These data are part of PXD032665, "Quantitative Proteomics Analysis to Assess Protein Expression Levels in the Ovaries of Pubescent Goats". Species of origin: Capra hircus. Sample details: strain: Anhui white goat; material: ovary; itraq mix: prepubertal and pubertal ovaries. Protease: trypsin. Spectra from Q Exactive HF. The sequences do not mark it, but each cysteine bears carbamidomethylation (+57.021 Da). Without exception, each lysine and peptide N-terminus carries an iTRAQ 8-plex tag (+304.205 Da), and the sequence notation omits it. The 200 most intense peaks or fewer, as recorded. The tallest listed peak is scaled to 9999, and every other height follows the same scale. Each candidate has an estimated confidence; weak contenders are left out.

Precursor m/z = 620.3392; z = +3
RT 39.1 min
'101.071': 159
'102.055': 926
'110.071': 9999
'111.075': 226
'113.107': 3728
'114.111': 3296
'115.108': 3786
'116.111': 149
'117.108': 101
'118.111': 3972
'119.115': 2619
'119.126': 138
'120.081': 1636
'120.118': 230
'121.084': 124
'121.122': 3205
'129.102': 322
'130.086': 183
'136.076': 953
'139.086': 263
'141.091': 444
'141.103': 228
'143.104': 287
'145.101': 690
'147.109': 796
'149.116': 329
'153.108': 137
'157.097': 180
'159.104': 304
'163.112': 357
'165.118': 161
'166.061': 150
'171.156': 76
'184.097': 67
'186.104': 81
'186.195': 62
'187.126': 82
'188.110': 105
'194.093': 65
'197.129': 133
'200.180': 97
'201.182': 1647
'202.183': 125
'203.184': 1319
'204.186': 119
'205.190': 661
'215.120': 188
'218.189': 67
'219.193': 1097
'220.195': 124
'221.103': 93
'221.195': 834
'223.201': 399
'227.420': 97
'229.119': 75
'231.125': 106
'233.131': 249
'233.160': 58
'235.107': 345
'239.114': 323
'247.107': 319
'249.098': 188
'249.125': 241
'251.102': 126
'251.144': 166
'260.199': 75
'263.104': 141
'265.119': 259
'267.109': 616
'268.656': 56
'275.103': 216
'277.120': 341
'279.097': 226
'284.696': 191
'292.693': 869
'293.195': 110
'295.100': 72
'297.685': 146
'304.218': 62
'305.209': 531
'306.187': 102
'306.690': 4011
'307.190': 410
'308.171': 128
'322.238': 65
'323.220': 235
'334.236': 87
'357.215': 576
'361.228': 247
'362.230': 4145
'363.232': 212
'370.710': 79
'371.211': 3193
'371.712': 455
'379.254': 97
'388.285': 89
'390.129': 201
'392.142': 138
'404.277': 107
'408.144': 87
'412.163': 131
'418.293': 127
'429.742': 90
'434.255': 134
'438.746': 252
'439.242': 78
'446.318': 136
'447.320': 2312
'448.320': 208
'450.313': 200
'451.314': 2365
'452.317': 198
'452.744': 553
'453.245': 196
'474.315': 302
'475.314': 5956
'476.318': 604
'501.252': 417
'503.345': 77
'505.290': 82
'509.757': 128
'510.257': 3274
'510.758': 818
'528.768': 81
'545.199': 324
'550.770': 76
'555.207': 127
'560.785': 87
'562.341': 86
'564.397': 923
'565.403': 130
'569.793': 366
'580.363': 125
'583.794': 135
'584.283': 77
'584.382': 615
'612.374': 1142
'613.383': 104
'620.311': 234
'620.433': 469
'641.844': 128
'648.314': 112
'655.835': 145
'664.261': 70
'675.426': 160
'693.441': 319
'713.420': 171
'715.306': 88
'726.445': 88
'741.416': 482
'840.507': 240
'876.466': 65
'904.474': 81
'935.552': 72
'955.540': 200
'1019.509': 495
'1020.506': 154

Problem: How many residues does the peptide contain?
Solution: Residue count: 10.

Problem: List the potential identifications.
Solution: GIHEYDFEIK
Certainty: confident, 99%

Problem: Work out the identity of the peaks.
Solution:
m/z 102.055: imm E
m/z 110.071: imm H
m/z 111.075: imm H M+1
m/z 113.107: tag reporter
m/z 114.111: tag reporter
m/z 115.108: tag reporter
m/z 116.111: tag reporter
m/z 117.108: tag reporter
m/z 118.111: tag reporter
m/z 119.115: tag reporter
m/z 120.118: tag reporter
m/z 121.122: tag reporter
m/z 136.076: imm Y
m/z 239.114: int HE-CO
m/z 249.098: int HE-H2O
m/z 251.102: int YD-CO
m/z 267.109: int HE
m/z 279.097: int YD
m/z 297.685: b(3)-H2O²⁺
m/z 305.209: tag ion
m/z 306.690: b(3)²⁺
m/z 307.190: b(3)²⁺ M+1
m/z 334.236: a(1)
m/z 362.230: b(1)
m/z 363.232: b(1) M+1
m/z 371.211: b(4)²⁺
m/z 371.712: b(4)²⁺ M+1
m/z 392.142: int DFE
m/z 447.320: a(2)
m/z 448.320: a(2) M+1
m/z 451.314: y(1)
m/z 452.317: y(1) M+1
m/z 452.744: b(5)²⁺
m/z 453.245: b(5)²⁺ M+1
m/z 475.314: b(2)
m/z 476.318: b(2) M+1
m/z 501.252: b(6)-H2O²⁺
m/z 510.257: b(6)²⁺
m/z 510.758: b(6)²⁺ M+1
m/z 545.199: int HEYD
m/z 555.207: int EYDF
m/z 564.397: y(2)
m/z 565.403: y(2) M+1
m/z 583.794: b(7)²⁺
m/z 584.382: a(3)
m/z 612.374: b(3)
m/z 648.314: b(8)²⁺
m/z 675.426: y(3)-H2O
m/z 693.441: y(3)
m/z 713.420: a(4)
m/z 741.416: b(4)
m/z 840.507: y(4)
m/z 904.474: b(5)
m/z 955.540: y(5)
m/z 1019.509: b(6)
m/z 1020.506: b(6) M+1

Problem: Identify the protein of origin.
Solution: G protein subunit alpha 13 (GNA13, A0A452EJE8), residues 205 to 214 (not unique: other genes encoding it, 1).

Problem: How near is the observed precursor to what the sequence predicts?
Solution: Theoretical m/z 620.3435; mass error -6.9 ppm.

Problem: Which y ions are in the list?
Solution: y1, y2, y3, y4 and y5.